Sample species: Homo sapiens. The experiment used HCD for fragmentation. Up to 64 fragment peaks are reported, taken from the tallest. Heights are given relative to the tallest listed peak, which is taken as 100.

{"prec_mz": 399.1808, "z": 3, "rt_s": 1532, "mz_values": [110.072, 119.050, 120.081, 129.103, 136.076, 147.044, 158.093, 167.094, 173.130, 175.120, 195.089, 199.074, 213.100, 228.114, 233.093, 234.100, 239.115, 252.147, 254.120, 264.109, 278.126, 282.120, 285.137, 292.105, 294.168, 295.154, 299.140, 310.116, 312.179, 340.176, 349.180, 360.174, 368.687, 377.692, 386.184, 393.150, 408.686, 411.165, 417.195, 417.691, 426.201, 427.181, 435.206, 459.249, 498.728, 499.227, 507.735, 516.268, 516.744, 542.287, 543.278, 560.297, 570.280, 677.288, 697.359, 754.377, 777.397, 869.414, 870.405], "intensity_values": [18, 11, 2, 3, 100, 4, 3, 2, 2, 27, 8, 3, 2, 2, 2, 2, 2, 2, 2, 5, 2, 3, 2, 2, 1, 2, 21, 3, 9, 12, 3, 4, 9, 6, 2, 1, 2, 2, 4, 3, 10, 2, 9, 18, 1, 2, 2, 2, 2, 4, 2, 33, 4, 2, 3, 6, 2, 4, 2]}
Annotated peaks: 175.120 (y(1) +R), 312.179 (y(2) +H), 459.249 (y(3) +F), 560.297 (y(4) +T), 697.359 (y(5) +H), 349.180 (y(5)++), 754.377 (y(6) +G), 377.692 (y(6)++), 435.206 (y(7)++ +N[Deamidated]), 158.093 (y(1)-NH3), 294.168 (y(2)-H2O), 295.154 (y(2)-NH3), 542.287 (y(4)-H2O), 340.176 (y(5)-H2O++), 368.687 (y(6)-H2O++), 426.201 (y(7)-H2O++), 507.735 (y(8)-H2O++), 310.116 (b(5)-NH3++), 299.140 (a(2)), 167.094 (int. GH-CO), 195.089 (int. GH), 239.115 (int. HT), 285.137 (int. FH), 386.184 (int. HTF), 411.165 (int. N[Deamidated]GHT), 110.072 (immonium H), 120.081 (immonium F), 136.076 (immonium Y)
Peptide: YYN[Deamidated]GHTFHR
Posterior probability: 99%
Not ruled out: nothing close
Chemical formula: C55H70N16O15
Calculated mass: 1194.5207 Da
Precursor error: -0.1 ppm
Bonds covered: 7 of 8
From protein: Peptidylprolyl isomerase domain and WD repeat-containing protein 1 (PPWD1, Q96BP3)
Protein positions: 527-535